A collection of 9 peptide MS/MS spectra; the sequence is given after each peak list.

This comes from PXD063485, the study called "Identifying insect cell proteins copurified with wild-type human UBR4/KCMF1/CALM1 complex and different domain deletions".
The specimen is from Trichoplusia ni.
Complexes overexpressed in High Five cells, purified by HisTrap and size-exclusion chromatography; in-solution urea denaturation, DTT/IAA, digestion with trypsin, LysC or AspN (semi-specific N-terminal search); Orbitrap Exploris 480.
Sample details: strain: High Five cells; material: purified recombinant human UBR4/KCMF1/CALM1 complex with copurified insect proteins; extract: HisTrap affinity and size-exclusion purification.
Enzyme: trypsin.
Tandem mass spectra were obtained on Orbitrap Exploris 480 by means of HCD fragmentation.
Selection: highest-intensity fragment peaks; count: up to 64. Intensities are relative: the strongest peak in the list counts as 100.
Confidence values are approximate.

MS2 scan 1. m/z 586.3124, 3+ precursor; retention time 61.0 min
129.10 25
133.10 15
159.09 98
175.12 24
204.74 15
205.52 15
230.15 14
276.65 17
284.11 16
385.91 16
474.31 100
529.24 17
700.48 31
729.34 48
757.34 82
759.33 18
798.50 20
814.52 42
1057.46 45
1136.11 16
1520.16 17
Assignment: GREPEGMWNLLSIVR, 90%
Molecular formula: C77H125N23O22S
Calculated monoisotopic mass: 1755.9090 Da
Intensity explained: 70%
Protein: Zinc finger SWIM domain-containing protein 8-like (LOC113500792, A0A7E5WA18)
Order not fixed by the main ion series: G1-M7, S12-V14
Explained peaks: 159.09 is imm W, 175.12 is y1, 474.31 is y4, 529.24 is b9++, 700.48 is y6, 729.34 is a7, 757.34 is b7, 814.52 is y7, 1057.46 is b9

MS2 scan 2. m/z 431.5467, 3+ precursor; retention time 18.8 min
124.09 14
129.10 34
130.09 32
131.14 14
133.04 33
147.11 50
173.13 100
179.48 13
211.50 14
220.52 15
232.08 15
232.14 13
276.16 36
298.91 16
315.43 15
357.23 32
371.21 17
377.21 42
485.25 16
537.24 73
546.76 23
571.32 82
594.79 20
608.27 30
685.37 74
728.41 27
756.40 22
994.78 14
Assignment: SLRVDNAC(+57.02)TEK, 99%
Molecular formula: C51H89N17O20S
Calculated monoisotopic mass: 1291.6190 Da
Intensity explained: 86%
Protein: Cleavage stimulation factor subunit 2 isoform X1 (LOC113505766, A0A7E5WU60)
Order not fixed by the main ion series: S1-L2, V4-D5
Explained peaks: 129.10 is y1-H2O, 130.09 is y1-NH3, 133.04 is imm C(cam), 147.11 is y1, 173.13 is a2, 232.08 is AC(+57.02) internal, 276.16 is y2, 357.23 is b3, 371.21 is RVD internal, 377.21 is y3, 485.25 is RVDN internal, 537.24 is y4, 546.76 is y9++, 571.32 is b5, 594.79 is y10-NH3++, 608.27 is y5, 685.37 is b6, 728.41 is a7, 756.40 is b7

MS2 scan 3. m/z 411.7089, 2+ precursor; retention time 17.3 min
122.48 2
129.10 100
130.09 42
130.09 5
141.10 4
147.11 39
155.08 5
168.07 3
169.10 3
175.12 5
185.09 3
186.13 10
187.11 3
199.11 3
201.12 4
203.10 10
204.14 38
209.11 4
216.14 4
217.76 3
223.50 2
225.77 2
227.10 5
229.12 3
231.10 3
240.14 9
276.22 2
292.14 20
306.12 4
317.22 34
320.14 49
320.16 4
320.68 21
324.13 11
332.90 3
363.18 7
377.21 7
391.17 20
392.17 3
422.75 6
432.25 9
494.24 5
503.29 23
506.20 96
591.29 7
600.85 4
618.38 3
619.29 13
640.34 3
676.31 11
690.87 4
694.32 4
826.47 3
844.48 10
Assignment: (-17.03)-QAHADLGK, 99%
Molecular formula: C35H55N11O12
Calculated monoisotopic mass: 821.4032 Da
Intensity explained: 82%
Protein: Inner centromere protein A isoform X1 (LOC113502905, A0A7E5WIE1)
Order not fixed by the main ion series: Q1-A2
Explained peaks: 129.10 is y1-H2O, 130.09 is y1-NH3, 147.11 is y1, 155.08 is a2, 186.13 is y2-H2O, 187.11 is y2-NH3, 201.12 is DL-CO internal, 204.14 is y2, 209.11 is AH internal, 229.12 is DL internal, 292.14 is a3, 317.22 is y3, 320.14 is b3, 320.68 is y6++, 324.13 is HAD internal, 363.18 is a4, 391.17 is b4, 432.25 is y4, 503.29 is y5, 506.20 is b5, 591.29 is a6, 619.29 is b6, 640.34 is y6, 676.31 is b7

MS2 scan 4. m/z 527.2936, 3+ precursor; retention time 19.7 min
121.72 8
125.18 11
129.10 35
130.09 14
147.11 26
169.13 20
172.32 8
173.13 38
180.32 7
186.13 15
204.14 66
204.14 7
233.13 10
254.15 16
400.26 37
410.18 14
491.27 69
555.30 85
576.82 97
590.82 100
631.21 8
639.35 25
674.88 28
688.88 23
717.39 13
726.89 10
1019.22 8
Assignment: RRPAVGGATDAGAPVGK, 90%
Molecular formula: C66H114N24O21
Calculated monoisotopic mass: 1578.8590 Da
Intensity explained: 66%
Protein: Set1/Ash2 histone methyltransferase complex subunit ASH2 isoform X1 (LOC113500636, A0A7E5W9X6)
Order not fixed by the main ion series: R1-D10, A11-G12
Explained peaks: 129.10 is y1-H2O, 130.09 is y1-NH3, 147.11 is y1, 186.13 is y2-H2O, 204.14 is y2, 254.15 is PVG internal, 400.26 is y4, 491.27 is b10++, 555.30 is b12++, 590.82 is b13++, 639.35 is b14++, 688.88 is b15++, 717.39 is b16++

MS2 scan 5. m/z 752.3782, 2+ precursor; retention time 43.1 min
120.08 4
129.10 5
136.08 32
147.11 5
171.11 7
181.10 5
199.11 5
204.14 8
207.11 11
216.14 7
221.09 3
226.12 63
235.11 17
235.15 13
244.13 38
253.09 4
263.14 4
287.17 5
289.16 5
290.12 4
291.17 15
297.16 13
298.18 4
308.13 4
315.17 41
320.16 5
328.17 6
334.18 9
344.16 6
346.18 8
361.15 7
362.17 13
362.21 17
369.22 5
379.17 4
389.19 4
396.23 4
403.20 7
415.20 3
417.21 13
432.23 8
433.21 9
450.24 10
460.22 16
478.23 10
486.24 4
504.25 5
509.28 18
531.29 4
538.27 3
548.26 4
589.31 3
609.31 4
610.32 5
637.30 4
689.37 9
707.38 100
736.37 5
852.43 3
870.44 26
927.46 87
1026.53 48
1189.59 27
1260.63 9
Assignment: GSVAYVGYPTFASGK, 99%
Molecular formula: C70H102N16O21
Calculated monoisotopic mass: 1502.7405 Da
Intensity explained: 88%
Protein: Dynactin subunit 1 (LOC113492373, A0A7E5VBP3)
Order not fixed by the main ion series: G1-V3
Explained peaks: 120.08 is imm F, 129.10 is y1-H2O, 136.08 is imm Y, 147.11 is y1, 171.11 is VA internal, 181.10 is PT-H2O internal, 199.11 is PT internal, 204.14 is y2, 207.11 is AY-CO internal, 216.14 is a3, 221.09 is GY internal, 226.12 is b3-H2O, 235.11 is AY internal, 235.15 is YV-CO internal, 244.13 is b3, 263.14 is YV internal, 287.17 is a4, 291.17 is y3, 297.16 is b4-H2O, 315.17 is b4, 320.16 is YVG internal, 328.17 is PTF-H2O internal, 334.18 is VAY internal, 344.16 is YPT-H2O internal, 346.18 is PTF internal, 362.17 is YPT internal, 362.21 is y4, 417.21 is VGYP internal, 450.24 is a5, 460.22 is b5-H2O, 478.23 is b5, 504.25 is PTFAS internal, 509.28 is y5, 610.32 is y6, 689.37 is y7-H2O, 707.38 is y7, 852.43 is y8-H2O, 870.44 is y8, 927.46 is y9, 1026.53 is y10, 1189.59 is y11, 1260.63 is y12

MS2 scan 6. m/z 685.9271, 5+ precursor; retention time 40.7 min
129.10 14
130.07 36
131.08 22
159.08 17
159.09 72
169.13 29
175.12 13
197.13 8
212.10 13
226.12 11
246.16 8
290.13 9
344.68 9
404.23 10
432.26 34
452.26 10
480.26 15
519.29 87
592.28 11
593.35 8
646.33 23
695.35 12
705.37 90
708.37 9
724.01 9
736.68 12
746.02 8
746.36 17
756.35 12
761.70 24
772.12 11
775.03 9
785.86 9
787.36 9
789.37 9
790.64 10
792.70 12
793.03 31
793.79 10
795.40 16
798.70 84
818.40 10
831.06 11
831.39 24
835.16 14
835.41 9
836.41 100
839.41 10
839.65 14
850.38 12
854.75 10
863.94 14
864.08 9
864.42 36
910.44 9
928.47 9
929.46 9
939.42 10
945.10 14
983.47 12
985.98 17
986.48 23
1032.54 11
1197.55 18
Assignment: ASALHLDSSDTDNKDEPERSPQPVMWSSVAR, 99%
Molecular formula: C143H225N43O53S
Calculated monoisotopic mass: 3424.5954 Da
Intensity explained: 70%
Protein: Uncharacterized abhydrolase domain-containing protein DDB_G0269086-like (LOC113499605, A0A7E5W617)
Order not fixed by the main ion series: A1-S2, A3-H5, S9-K14, P17-Q22, S28-V29
Explained peaks: 131.08 is a2, 159.08 is b2, 159.09 is imm W, 169.13 is PV-CO internal, 175.12 is y1, 197.13 is PV internal, 212.10 is b3-H2O, 226.12 is PQ internal, 246.16 is y2, 344.68 is y6-NH3++, 432.26 is y4, 452.26 is a5, 480.26 is b5, 519.29 is y5, 593.35 is b6, 695.35 is PERSPQ internal, 705.37 is y6, 708.37 is b7, 785.86 is b15++, 795.40 is b8, 798.70 is b22+++, 818.40 is y7-H2O, 831.06 is b23+++, 831.39 is b23+++ isotope, 836.41 is y7, 850.38 is b16++, 863.94 is y15++, 864.08 is b24+++, 864.42 is b9-H2O, 928.47 is y16++, 945.10 is y25+++, 985.98 is y17++, 986.48 is y17++ isotope, 1032.54 is y9, 1197.55 is b22++

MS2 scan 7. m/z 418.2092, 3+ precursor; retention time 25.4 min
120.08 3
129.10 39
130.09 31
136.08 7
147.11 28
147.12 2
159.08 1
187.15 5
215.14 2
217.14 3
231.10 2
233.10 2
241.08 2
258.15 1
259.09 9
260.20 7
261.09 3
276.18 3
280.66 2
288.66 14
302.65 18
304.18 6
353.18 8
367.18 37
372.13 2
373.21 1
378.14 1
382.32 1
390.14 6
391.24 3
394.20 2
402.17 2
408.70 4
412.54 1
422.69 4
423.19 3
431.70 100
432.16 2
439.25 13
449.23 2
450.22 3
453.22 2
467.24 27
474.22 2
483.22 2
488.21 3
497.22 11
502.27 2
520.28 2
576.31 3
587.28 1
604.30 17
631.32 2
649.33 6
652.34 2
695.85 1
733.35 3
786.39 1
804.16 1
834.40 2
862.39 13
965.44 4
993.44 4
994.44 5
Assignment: RFYHEEMIK, 99%
Molecular formula: C57H85N15O15S
Calculated monoisotopic mass: 1251.6070 Da
Intensity explained: 87%
Protein: Small ribosomal subunit protein mS26 (LOC113502144, A0A7E5WF71)
Order not fixed by the main ion series: R1-F2
Explained peaks: 120.08 is imm F, 129.10 is y1-H2O, 130.09 is y1-NH3, 136.08 is imm Y, 147.11 is y1, 231.10 is EE-CO internal, 233.10 is EM-CO internal, 241.08 is EE-H2O internal, 259.09 is EE internal, 260.20 is y2, 261.09 is EM internal, 276.18 is a2, 302.65 is b4++, 304.18 is b2, 367.18 is b5++, 372.13 is EEM-H2O internal, 390.14 is EEM internal, 391.24 is y3, 412.54 is precursor-NH3+++, 422.69 is b6-H2O++, 423.19 is b6-NH3++, 431.70 is b6++, 439.25 is a3, 450.22 is b3-NH3, 467.24 is b3, 488.21 is b7-H2O++, 497.22 is b7++, 502.27 is y4-H2O, 520.28 is y4, 576.31 is a4, 587.28 is b4-NH3, 604.30 is b4, 631.32 is y5-H2O, 649.33 is y5, 733.35 is b5, 834.40 is a6, 862.39 is b6, 965.44 is a7, 993.44 is b7, 994.44 is b7 isotope

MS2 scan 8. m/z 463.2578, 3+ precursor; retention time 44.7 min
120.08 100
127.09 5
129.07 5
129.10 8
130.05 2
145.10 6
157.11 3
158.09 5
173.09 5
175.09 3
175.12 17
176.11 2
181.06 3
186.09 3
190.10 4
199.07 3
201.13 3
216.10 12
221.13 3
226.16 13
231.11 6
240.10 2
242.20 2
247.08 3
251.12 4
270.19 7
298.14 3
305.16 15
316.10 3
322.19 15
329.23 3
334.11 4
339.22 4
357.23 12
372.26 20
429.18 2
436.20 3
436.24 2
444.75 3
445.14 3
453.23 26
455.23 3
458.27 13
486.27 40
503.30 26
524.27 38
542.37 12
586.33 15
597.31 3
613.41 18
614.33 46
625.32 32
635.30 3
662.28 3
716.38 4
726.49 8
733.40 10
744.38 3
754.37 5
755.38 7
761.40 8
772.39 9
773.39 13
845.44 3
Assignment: SQMDSLLAGLPKK, 90%
Molecular formula: C60H106N16O19S
Calculated monoisotopic mass: 1386.7541 Da
Intensity explained: 13%
Protein: Nucleolar protein 58 (LOC113501219, A0A7E5WD37)
Order not fixed by the main ion series: S1-Q2, M3-L6, G9-L10, P11-K13
Explained peaks: 129.10 is y1-H2O, 199.07 is b2-NH3, 216.10 is b2, 372.26 is y3, 445.14 is b4-NH3, 542.37 is y5, 613.41 is y6, 662.28 is b6, 726.49 is y7

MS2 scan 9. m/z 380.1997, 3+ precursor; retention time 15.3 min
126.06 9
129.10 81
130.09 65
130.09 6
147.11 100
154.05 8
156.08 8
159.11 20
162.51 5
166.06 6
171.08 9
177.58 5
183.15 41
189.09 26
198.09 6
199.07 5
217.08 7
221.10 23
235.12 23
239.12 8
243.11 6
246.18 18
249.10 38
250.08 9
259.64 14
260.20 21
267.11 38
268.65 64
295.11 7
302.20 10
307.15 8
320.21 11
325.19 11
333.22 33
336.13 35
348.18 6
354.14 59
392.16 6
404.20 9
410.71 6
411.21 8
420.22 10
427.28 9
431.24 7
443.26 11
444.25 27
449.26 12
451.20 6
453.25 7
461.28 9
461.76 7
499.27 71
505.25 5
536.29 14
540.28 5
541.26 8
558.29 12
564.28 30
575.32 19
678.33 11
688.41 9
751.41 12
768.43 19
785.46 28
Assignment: SEHPINQSVK, 99%
Molecular formula: C48H79N15O17
Calculated monoisotopic mass: 1137.5778 Da
Intensity explained: 63%
Protein: CTP synthase (LOC113507725, A0A7E5X1B5)
Order not fixed by the main ion series: S1-E2
Explained peaks: 129.10 is y1-H2O, 130.09 is y1-NH3, 147.11 is y1, 177.58 is b3++, 189.09 is a2, 199.07 is b2-H2O, 217.08 is b2, 235.12 is HP internal, 239.12 is EH-CO internal, 243.11 is NQ internal, 246.18 is y2, 249.10 is EH-H2O internal, 267.11 is EH internal, 325.19 is PIN internal, 333.22 is y3, 336.13 is b3-H2O, 354.14 is b3, 443.26 is y4-H2O, 444.25 is y4-NH3, 451.20 is b4, 453.25 is y8-NH3++, 461.28 is y4, 461.76 is y8++, 536.29 is a5, 540.28 is PINQS internal, 558.29 is y5-NH3, 564.28 is b5, 575.32 is y5, 678.33 is b6, 688.41 is y6, 768.43 is y7-NH3, 785.46 is y7